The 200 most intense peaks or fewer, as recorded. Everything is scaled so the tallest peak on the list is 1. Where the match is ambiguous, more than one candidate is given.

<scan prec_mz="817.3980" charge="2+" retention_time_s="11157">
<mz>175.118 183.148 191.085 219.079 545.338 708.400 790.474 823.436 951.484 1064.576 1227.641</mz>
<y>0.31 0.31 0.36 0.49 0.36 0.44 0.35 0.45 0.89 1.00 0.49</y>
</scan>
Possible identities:
* SMSTYIQDYLGLSR, probability 99%
Molecular formula: C71H112N18O24S
Intensity explained: 80%
Backbone bonds with an ion: 7 of 13
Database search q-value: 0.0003
Stretches of unproven order: S1-M2, S3-T4, Q7-D8, L10-S13
Fragment matches: 175.118 [y1], 191.085 [a2], 219.079 [b2], 545.338 [y5], 708.400 [y6], 951.484 [y8], 1064.576 [y9], 1227.641 [y10]

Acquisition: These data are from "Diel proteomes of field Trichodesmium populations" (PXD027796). Sample conditions: organism: Trichodesmium; material: colonies of mixed morphology; setting: open ocean surface, subtropical Atlantic; extract: SDS protein extract, tryptic digest. The digest was prepared with trypsin. Note that the instrument was Q Exactive HF.